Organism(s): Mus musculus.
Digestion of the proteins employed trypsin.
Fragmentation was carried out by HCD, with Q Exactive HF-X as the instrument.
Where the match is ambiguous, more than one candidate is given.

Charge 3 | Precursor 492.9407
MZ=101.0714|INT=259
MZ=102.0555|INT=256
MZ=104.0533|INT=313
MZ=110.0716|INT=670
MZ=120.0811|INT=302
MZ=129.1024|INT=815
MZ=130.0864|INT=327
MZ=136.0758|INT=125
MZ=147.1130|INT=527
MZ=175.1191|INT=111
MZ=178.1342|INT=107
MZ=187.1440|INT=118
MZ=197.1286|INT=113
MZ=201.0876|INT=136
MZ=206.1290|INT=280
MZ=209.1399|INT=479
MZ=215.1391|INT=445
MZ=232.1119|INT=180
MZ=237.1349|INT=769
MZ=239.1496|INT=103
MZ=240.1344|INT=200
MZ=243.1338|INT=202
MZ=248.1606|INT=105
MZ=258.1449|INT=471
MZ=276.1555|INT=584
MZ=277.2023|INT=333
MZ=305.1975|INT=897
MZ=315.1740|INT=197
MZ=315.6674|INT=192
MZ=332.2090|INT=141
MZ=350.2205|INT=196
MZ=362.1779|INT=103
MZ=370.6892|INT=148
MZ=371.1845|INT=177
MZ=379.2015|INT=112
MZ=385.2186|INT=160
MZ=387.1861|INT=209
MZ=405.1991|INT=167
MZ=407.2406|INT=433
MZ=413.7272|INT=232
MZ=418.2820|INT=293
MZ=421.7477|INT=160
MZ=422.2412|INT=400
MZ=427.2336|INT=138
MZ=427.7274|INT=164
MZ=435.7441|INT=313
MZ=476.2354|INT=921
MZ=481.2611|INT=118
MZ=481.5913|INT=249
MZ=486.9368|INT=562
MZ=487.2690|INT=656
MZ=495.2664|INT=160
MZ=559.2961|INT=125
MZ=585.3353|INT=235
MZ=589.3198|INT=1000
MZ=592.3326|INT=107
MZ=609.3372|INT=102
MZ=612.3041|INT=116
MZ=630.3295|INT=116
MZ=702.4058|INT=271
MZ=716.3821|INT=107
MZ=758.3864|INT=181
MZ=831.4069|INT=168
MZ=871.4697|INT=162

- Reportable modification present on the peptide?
  No.

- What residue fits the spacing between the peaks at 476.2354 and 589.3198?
  Delta = 113.0844; match: leucine or isoleucine (L/I) (residue mass 113.0841).

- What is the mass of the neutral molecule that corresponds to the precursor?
  The neutral mass is 1475.800 Da, from (m/z − 1.00728) × 3.

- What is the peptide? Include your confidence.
  QKKFDQLLAEEK (0.99)

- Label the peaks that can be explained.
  {"a1": 101.0714, "immonium E": 102.0555, "b2-H2O++": 120.0811, "y1-H2O": 129.1024, "y1-NH3": 130.0864, "y1": 147.1130, "int AE": 201.0876, "b2-H2O": 239.1496, "b2-NH3": 240.1344, "y2-H2O": 258.1449, "y2": 276.1555, "b5-H2O++": 315.1740, "b5-NH3++": 315.6674, "b6-H2O++": 379.2015, "y3-H2O": 387.1861, "y3": 405.1991, "b7-H2O++": 435.7441, "y4": 476.2354, "precursor-H2O+++": 486.9368, "precursor-NH3+++": 487.2690, "y5": 589.3198, "b10-H2O++": 592.3326, "b5-NH3": 630.3295, "y6": 702.4058, "b6-NH3": 758.3864, "b7-NH3": 871.4697}

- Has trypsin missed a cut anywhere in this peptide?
  Missed cleavage count: 2; located after K2 and K3.

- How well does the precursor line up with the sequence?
  The error is +1.3 ppm, given a calculated m/z of 492.9401.

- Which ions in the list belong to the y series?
  y1, y2, y3, y4, y5 and y6.